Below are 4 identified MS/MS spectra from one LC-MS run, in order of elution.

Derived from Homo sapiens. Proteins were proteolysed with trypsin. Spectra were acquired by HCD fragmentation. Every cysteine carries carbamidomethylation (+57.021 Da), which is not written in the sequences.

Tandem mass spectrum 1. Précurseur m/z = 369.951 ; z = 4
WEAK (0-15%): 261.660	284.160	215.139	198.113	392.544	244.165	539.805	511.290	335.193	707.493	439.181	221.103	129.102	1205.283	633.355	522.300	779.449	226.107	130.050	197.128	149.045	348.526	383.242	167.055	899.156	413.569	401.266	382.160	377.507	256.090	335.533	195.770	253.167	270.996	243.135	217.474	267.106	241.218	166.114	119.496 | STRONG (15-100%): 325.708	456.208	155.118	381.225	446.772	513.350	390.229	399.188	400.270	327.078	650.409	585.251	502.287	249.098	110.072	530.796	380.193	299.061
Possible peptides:
* [Acetyl]-LENGELEHIRPK	very high, 99%
Elemental formula: C64H105N19O21 | Share of listed intensity explained: 70% | Measured neutral mass: 1475.775 Da | Stretches of unproven order: L1-N3, P11-K12
Interpreted peaks:
imm H 110.072
y1-H2O 129.102
int(EL-CO) 215.139
y5+++ 217.474
int(EL) 243.135
y2 244.165
int(EH-H2O) 249.098
int(EH) 267.106
y5++ 325.708
int(LEH) 380.193
y6-H2O++ 381.225
b3-NH3 382.160
y3-NH3 383.242
y6++ 390.229
b3 399.188
y3 400.270
b4-NH3 439.181
y7++ 446.772
b4 456.208
y8-H2O++ 502.287
y8++ 511.290
y4 513.350
y9-H2O++ 530.796
y9++ 539.805
b5 585.251
y5 650.409
y6 779.449

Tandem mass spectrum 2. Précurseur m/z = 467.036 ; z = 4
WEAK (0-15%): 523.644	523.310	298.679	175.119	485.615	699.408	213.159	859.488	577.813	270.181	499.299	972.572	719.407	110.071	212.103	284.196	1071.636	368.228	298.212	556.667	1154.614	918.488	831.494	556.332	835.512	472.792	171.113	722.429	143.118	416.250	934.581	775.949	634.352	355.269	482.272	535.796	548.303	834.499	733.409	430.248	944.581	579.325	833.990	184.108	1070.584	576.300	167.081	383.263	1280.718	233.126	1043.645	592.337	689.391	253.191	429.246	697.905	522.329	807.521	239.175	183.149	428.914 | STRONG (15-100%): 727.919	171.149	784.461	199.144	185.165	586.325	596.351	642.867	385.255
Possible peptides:
* VVVLGLLPRGQHPNPLR	very high, 99%
Elemental formula: C85H145N27O20 | Share of listed intensity explained: 89% | Measured neutral mass: 1864.115 Da | Stretches of unproven order: P8-R9, G10-Q11, P15-L16
Interpreted peaks:
imm H 110.071
int(LG-CO) 143.118
int(LG) 171.113
a2 171.149
y1 175.119
int(PN-CO) 184.108
int(VL-CO) 185.165
b2 199.144
int(PN) 212.103
int(VL) 213.159
int(VLG) 270.181
int(LGL) 284.196
b3 298.212
y5++ 298.679
y3-NH3 368.228
int(VLGL) 383.263
y3 385.255
y11+++ 428.914
y11+++ iso1 429.246
y4-NH3 482.272
y13+++ 485.615
y4 499.299
y14+++ 523.310
y14+++ iso1 523.644
y15+++ 556.332
y15+++ iso1 556.667
int(PRGQH) 576.300
y10-NH3++ 577.813
y5-NH3 579.325
y10++ 586.325
y5 596.351
y11-NH3++ 634.352
y11++ 642.867
y12++ 699.408
y13-NH3++ 719.407
y13++ 727.919
y6 733.409
y14-NH3++ 775.949
y14++ 784.461
y15++ 833.990
y15++ iso1 834.499
y8 918.488
y10-NH3 1154.614

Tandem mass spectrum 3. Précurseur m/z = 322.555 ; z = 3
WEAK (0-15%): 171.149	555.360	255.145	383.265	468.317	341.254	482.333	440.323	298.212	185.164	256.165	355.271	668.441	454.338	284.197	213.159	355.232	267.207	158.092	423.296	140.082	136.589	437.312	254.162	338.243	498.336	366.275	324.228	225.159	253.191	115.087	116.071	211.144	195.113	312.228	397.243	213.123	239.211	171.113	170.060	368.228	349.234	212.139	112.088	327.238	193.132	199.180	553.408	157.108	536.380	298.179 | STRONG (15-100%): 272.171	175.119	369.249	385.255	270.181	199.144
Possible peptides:
* VVVLGLLPR	very high, 99%
Elemental formula: C46H84N12O10 | Share of listed intensity explained: 79% | Measured neutral mass: 964.643 Da | Stretches of unproven order: none
Interpreted peaks:
imm R-NH3 112.088
y2++ 136.589
y1-H2O 157.108
y1-NH3 158.092
int(LG) 171.113
a2 171.149
y1 175.119
int(VL-CO) 185.164
y3++ 193.132
b2 199.144
int(LP) 211.144
int(VL) 213.159
y2-H2O 254.162
y2-NH3 255.145
int(VLG) 270.181
y2 272.171
int(LGL) 284.197
b3 298.212
int(VVL) 312.228
int(LLP) 324.228
y3-NH3 368.228
int(VVLG) 369.249
int(VLGL) 383.265
y3 385.255
a5 440.323
b5 468.317
y4 498.336
y5 555.360
y6 668.441

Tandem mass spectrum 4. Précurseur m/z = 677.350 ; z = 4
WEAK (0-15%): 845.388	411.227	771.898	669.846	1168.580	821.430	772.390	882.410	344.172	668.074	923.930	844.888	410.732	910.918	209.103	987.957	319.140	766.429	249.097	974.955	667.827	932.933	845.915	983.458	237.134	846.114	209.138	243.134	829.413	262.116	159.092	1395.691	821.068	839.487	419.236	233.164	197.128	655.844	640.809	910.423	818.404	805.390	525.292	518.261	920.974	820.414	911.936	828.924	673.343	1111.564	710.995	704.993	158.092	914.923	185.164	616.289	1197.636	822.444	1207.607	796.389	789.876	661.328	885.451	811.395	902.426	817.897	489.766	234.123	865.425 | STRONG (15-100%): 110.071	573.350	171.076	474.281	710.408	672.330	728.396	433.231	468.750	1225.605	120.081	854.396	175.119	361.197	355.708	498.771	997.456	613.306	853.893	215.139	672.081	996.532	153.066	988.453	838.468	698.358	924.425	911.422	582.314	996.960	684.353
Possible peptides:
* [Acetyl]-ELFSPLHALNFGIGGDGTQHVLWR	very high, 99%
Elemental formula: C125H184N34O34 | Share of listed intensity explained: 48% | Measured neutral mass: 2705.371 Da | Stretches of unproven order: E1-P5, L6-H7, L9-N10, G17-T18
Interpreted peaks:
imm H 110.071
imm F 120.081
y1-NH3 158.092
imm W 159.092
y1 175.119
int(HA) 209.103
int(HV-CO) 209.138
int(NF-CO) 234.123
int(HV) 237.134
int(NF) 262.116
int(NFG) 319.140
y2-NH3 344.172
y5++ 355.708
y2 361.197
y6-NH3++ 411.227
int(PLHA) 419.236
y3 474.281
y8-H2O++ 489.766
y8++ 498.771
y4 573.350
y11++ 613.306
b5 616.289
y12-NH3++ 661.328
y12++ 669.846
y13++ 698.358
y5 710.408
y14++ 771.898
y6 838.468
y16++ 885.451
y17++ 920.974
y8 996.532
y9 1111.564
y10 1168.580
y11-H2O 1207.607
y11 1225.605